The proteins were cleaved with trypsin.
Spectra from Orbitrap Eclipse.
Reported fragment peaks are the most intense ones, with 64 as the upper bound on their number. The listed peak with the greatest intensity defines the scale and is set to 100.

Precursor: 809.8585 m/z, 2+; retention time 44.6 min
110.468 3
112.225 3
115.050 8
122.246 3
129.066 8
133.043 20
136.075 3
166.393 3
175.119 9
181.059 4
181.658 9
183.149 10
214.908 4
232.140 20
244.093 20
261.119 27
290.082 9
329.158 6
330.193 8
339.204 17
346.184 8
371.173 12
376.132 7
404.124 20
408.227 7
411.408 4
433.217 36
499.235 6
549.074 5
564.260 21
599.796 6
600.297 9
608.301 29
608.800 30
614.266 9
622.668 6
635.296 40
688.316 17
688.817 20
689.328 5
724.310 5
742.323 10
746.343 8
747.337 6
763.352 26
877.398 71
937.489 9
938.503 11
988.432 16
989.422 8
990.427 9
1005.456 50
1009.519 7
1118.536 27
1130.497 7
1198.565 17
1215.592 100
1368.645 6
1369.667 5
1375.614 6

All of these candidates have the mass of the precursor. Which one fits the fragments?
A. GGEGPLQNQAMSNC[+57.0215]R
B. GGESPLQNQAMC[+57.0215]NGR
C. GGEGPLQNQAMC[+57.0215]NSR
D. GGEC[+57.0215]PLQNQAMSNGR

D
Matched b and y ions: 5 for A, 7 for B, 5 for C and 19 for D.

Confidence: 99%
Ions assigned: y1+ 175.119; y2+ 232.140; y3+ 346.184; y4+ 433.217; y5+ 564.260; y6+ 635.296; y7+ 763.352; y8+ 877.398; y9+ 1005.456; y10+ 1118.536; y11+ 1215.592; y11++ 608.301; y12+ 1375.614; y12++ 688.316; b2+ 115.050; b3+ 244.093; b4+ 404.124; b6+ 614.266; b7+ 742.323; y3-NH3+ 329.158; y9-NH3+ 988.432; y11-NH3+ 1198.565; b7-H2O+ 724.310; a4+ 376.132; internal EC[+57.0215] 290.082; internal PLQ 339.204; internal C[+57.0215]PL 371.173; internal C[+57.0215]PLQ 499.235; imm. C(cam) 133.043; y11++ 13C 608.800; y12++ 13C 688.817